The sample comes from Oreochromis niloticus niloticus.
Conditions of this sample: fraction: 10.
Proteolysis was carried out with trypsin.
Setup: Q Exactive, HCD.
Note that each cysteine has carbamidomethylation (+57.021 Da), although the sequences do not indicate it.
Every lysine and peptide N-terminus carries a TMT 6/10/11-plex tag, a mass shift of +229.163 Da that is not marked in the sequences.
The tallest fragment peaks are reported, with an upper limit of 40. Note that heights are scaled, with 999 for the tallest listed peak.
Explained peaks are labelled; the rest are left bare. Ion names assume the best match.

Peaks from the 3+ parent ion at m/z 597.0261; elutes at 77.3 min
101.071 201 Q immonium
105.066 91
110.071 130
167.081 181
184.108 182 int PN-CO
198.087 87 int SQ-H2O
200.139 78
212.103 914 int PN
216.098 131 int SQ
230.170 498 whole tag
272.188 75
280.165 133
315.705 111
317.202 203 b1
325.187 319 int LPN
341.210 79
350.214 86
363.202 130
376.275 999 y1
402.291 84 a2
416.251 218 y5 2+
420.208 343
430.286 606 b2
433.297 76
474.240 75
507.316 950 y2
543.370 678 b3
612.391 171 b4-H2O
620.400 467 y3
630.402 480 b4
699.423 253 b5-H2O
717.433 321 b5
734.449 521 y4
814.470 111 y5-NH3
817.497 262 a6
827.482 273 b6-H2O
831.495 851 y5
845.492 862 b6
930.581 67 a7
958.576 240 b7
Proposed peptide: SLLSSQLPNLMK
Est. probability: 99%
Modified residues: only the fixed ones
Monoisotopic mass: 1788.0585 Da
Precursor error: -1.1 ppm
Matched intensity: 87%
Bond coverage: 11 of 11
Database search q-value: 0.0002
From protein: S100/CaBP-9k-type calcium binding subdomain domain-containing protein (s100v2, A0A669D1W9)
Location: 65-76
Neutral mass: 1788.056 Da
Stretches of unproven order: none